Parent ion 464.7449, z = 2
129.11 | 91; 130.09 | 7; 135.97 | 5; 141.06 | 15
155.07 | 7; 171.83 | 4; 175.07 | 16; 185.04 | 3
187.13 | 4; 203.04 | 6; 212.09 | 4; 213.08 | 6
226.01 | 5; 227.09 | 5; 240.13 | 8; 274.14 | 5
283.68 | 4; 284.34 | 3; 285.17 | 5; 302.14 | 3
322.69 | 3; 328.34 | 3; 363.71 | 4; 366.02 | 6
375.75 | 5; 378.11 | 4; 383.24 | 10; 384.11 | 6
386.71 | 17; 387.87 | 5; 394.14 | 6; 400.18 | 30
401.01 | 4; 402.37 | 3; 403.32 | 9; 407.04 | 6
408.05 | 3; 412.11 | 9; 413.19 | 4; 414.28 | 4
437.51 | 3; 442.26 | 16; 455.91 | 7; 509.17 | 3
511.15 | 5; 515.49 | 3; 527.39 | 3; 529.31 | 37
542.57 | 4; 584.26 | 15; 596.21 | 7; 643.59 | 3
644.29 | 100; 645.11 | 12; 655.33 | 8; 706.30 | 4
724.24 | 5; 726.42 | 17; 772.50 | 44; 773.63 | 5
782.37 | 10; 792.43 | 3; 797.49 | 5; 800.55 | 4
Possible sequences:
1. (cam)-VKDEPQR | 90%
Mods: carbamidomethylation on the N-terminus
Molecular formula: C38H65N13O14
Calculated mass: 927.4774 Da
Precursor mass error: -2.3 ppm
Matched intensity: 57%
Measured neutral mass: 927.475 Da
Ions assigned:
mz,ion
129.11,a1
175.07,y1
383.24,y3-17 or b3-17
386.71,y6(2+)
400.18,y3 or b3
529.31,y4
644.29,y5
645.11,y5 M+1
726.42,a6
772.50,y6
773.63,y6 M+1

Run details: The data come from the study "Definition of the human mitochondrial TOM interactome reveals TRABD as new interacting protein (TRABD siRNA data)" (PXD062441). This one is from Homo sapiens. SILAC-labelled HEK293 Flp-In T-REx cells, siRNA knockdown for 72 h, equal lysate amounts mixed, urea lysis, reduction/alkylation, tryptic in-solution digestion; Vanquish Neo UHPLC coupled to Orbitrap Ascend Tribrid. Sample conditions: strain: HEK293 Flp-In T-REx; material: whole cell lysate; medium: SILAC DMEM high glucose with 10% dialyzed FBS; time: 72 h after siRNA transfection; silac mix: TRABD siRNA versus non-targeting siRNA. Cleavage enzyme: trypsin. Setup: Orbitrap Ascend, HCD. MS2 resolution: low (0.5 m/z tolerance).